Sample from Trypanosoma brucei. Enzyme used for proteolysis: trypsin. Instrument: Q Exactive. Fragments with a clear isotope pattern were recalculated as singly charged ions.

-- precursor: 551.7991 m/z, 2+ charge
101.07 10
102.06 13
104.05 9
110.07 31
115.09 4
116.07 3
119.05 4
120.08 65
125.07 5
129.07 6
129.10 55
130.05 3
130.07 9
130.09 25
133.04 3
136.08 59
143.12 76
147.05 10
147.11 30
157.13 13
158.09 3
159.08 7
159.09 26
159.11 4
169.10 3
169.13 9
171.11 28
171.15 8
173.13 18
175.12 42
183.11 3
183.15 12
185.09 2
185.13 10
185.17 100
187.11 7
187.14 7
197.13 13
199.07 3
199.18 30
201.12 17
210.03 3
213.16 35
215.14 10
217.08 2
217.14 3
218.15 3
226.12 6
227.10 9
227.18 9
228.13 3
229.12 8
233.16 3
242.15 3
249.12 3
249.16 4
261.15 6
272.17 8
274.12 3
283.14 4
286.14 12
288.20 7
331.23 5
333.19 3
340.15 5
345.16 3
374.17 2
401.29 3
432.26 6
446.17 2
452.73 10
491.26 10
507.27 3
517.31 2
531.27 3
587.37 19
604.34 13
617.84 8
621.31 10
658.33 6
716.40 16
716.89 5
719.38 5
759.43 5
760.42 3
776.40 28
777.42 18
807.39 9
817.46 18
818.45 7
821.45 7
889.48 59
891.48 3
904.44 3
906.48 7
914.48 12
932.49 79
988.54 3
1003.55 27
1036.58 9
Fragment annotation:
y7 932.49
a2 143.12
y1 175.12
b2 171.11
imm. W 159.09
y4 587.37
y6 817.46
imm. E 102.06
y7-H2O 914.48
b3 286.14
y2 288.20
y1-NH3 158.09
y3 401.29
y8-H2O 2+ 507.27
Matches: {"AVDTEWLLR": "99%"}
Modified residues: none
Chemical formula: C50H79N13O15
Theoretical neutral mass: 1101.5819 Da
Error: +1.6 ppm
Matched intensity: 25%
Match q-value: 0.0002
From protein: Suppressor of forked domain-containing protein (Tb11.01.7910, Q381G3)
Position in protein: 956-964
Species: Trypanosoma brucei
Order not shown by the fragments: A1-V2, T4-E5